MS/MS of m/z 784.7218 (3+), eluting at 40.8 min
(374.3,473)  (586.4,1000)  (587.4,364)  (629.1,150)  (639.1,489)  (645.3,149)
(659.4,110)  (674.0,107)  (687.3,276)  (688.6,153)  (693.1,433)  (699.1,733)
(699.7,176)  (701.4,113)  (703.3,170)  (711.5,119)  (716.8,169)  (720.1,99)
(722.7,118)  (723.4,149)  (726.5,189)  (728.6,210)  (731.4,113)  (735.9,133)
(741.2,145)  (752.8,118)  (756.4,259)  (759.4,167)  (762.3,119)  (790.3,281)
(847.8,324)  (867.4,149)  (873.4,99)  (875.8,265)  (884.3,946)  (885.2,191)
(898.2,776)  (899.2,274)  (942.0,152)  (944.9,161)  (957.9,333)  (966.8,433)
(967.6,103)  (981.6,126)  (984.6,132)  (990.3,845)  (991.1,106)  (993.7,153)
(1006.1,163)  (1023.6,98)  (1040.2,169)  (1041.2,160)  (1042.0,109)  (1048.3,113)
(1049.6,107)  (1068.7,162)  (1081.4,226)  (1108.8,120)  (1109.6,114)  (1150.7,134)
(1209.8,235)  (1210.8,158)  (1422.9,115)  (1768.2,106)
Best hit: WAYHTDHEVIVGSRDPDKAR (0.99)
PTMs: none
Matched intensity: 46%
Organism: Haloferax volcanii
Precursor neutral mass: 2351.144 Da
Fragment annotation: {"y3": 374.3, "y5": 586.4, "y5 iso1": 587.4, "b5": 659.4, "y18+++": 699.1, "y6": 701.4, "b18+++": 703.3, "b6-H2O": 756.4, "y14++": 790.3, "y15++": 847.8, "b15++": 884.3, "y16++": 898.2, "y17++": 966.8, "b17++": 990.3, "y18++": 1048.3}

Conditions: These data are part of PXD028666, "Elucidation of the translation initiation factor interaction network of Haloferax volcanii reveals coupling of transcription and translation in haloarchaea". Sample origin: Haloferax volcanii. enzyme=trypsin. The measurements used LTQ Orbitrap Velos as the mass spectrometer and CID for fragmentation. MS2 resolution: low (0.5 m/z tolerance).